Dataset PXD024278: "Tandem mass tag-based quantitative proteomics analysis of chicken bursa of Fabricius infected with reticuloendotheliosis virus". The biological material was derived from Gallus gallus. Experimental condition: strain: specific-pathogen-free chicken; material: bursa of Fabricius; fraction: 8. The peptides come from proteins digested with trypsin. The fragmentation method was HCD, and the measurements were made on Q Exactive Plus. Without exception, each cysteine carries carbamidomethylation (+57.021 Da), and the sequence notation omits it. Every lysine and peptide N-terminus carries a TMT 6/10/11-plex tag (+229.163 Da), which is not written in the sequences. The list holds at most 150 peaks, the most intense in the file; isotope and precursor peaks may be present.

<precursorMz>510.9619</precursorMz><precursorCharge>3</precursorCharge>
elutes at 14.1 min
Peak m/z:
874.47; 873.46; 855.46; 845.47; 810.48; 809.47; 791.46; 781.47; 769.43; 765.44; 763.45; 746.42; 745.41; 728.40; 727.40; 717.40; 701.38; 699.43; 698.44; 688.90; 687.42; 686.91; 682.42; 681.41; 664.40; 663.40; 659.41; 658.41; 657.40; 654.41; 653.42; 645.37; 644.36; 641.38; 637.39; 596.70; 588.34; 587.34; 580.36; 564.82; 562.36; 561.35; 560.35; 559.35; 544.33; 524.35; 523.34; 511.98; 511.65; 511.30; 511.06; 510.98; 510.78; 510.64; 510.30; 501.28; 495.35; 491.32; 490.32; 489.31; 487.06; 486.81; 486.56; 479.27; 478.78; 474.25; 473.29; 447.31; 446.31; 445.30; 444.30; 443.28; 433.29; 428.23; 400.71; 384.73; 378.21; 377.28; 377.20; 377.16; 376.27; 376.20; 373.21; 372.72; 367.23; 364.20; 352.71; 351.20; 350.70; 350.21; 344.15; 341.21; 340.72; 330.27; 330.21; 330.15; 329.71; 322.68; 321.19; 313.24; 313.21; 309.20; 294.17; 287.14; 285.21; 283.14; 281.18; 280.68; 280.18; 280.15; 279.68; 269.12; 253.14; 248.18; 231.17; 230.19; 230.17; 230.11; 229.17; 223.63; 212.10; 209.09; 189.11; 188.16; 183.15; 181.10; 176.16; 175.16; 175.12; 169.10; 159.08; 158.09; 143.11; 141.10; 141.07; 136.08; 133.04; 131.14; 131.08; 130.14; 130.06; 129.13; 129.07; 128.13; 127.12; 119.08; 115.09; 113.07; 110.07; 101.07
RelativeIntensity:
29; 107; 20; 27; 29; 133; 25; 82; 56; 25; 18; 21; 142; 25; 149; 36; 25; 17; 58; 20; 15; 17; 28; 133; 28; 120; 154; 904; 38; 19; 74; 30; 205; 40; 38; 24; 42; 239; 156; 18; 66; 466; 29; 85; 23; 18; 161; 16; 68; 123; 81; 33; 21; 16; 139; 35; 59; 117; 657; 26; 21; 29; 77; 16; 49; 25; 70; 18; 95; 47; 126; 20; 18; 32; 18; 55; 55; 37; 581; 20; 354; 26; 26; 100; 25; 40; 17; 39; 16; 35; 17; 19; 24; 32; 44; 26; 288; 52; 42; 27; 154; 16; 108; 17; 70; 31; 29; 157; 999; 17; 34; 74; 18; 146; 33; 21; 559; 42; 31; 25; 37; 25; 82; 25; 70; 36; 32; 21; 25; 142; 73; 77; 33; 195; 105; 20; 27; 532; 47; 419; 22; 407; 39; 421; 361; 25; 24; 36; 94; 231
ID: M[+15.9949]PIGTQPANK [0.99]
Molecular formula: C61[13C]8H117N15[15N]2O19S
Matched intensity: 66%
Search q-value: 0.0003
Measured neutral mass: 1529.864 Da
Order not fixed by the main ion series: none
Peak labels:
* 101.07 = immonium Q
* 127.12 = tag reporter
* 128.13 = tag reporter
* 129.13 = tag reporter
* 130.14 = tag reporter
* 131.08 = internal-GT-28
* 131.14 = tag reporter
* 141.07 = internal-GT-18
* 141.10 = internal-PA-28
* 159.08 = internal-GT
* 169.10 = internal-PA
* 212.10 = internal-TQ-18
* 230.11 = internal-TQ
* 230.17 = intact tag
* 231.17 = intact tag iso1
* 269.12 = internal-GTQ-18
* 283.14 = internal-PAN
* 287.14 = internal-GTQ
* 321.19 = y(4)-17^2
* 329.71 = y(4)^2
* 330.21 = y(4)^2 iso1
* 376.27 = y(1)
* 377.20 = b(1)
* 377.28 = y(1) iso1
* 378.21 = b(1) iso1
* 473.29 = y(2)-17
* 474.25 = b(2)
* 490.32 = y(2)
* 491.32 = y(2) iso1
* 523.34 = b(3)-64
* 524.35 = b(3)-64 iso1
* 544.33 = y(3)-17
* 559.35 = a(3)
* 560.35 = a(3) iso1
* 561.35 = y(3)
* 562.36 = y(3) iso1
* 580.36 = b(4)-64
* 587.34 = b(3)
* 588.34 = b(3) iso1
* 641.38 = y(4)-17
* 644.36 = b(4)
* 645.37 = b(4) iso1
* 658.41 = y(4)
* 659.41 = y(4) iso1
* 681.41 = b(5)-64
* 682.42 = b(5)-64 iso1
* 727.40 = b(5)-18
* 728.40 = b(5)-18 iso1
* 745.41 = b(5)
* 746.42 = b(5) iso1
* 769.43 = y(5)-17
* 809.47 = b(6)-64
* 810.48 = b(6)-64 iso1
* 845.47 = a(6)
* 855.46 = b(6)-18
* 873.46 = b(6)
* 874.47 = b(6) iso1